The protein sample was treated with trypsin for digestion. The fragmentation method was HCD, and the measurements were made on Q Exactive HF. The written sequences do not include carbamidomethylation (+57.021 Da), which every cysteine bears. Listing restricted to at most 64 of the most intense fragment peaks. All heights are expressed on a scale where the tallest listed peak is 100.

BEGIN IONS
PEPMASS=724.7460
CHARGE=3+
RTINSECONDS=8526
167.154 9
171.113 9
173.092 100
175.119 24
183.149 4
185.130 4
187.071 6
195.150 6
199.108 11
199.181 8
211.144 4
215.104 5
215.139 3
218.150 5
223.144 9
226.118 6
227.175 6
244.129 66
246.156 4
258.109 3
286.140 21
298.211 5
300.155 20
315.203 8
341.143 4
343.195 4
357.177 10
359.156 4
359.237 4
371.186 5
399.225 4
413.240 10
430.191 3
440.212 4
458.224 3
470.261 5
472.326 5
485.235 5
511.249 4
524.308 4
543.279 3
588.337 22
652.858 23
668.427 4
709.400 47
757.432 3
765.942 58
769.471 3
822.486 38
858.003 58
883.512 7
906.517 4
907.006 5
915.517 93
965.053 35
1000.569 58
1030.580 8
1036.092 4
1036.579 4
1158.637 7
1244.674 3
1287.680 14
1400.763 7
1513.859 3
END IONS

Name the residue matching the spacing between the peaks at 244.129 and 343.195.
For a gap of 99.066, the match is valine (V), with residue mass 99.068.

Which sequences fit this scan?
TAAVDALLIEQFNTGRLLAR
Certainty: 0.99

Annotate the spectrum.
171.113 is internal-AV; 173.092 is b2; 175.119 is y1; 185.130 is internal-AL; 187.071 is internal-DA; 199.181 is internal-LL-CO; 215.104 is internal-VD; 226.118 is b3-H2O; 227.175 is internal-LL; 244.129 is b3; 246.156 is y2; 258.109 is internal-EQ; 286.140 is internal-AVD; 298.211 is internal-ALL; 300.155 is internal-DAL; 315.203 is a4; 343.195 is b4; 357.177 is internal-AAVD; 359.237 is y3; 399.225 is internal-VDAL; 413.240 is internal-DALL; 440.212 is b5-H2O; 458.224 is b5; 472.326 is y4; 511.249 is b6-H2O; 524.308 is y9(2+); 588.337 is y10(2+); 652.858 is y11(2+); 668.427 is y6-NH3; 709.400 is y12(2+); 757.432 is y13-NH3(2+); 765.942 is y13(2+); 769.471 is y7-NH3; 822.486 is y14(2+); 858.003 is y15(2+); 883.512 is y8-NH3; 906.517 is y16-H2O(2+); 907.006 is y16-NH3(2+); 915.517 is y16(2+); 965.053 is y17(2+); 1000.569 is y18(2+); 1030.580 is y9-NH3; 1036.092 is y19(2+); 1158.637 is y10-NH3; 1287.680 is y11-NH3; 1400.763 is y12-NH3; 1513.859 is y13-NH3

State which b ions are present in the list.
b2, b3, b4 and b5.

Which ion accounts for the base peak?
It is b2 at m/z 173.092: the first 2 residues (TA), charge 1+.

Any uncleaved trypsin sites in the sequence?
Yes, 1; the enzyme did not cut after R16.

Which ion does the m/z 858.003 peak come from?
That's y15(2+) at m/z 858.003, in other words the last 15 residues (ALLIEQFNTGRLLAR), charge 2+.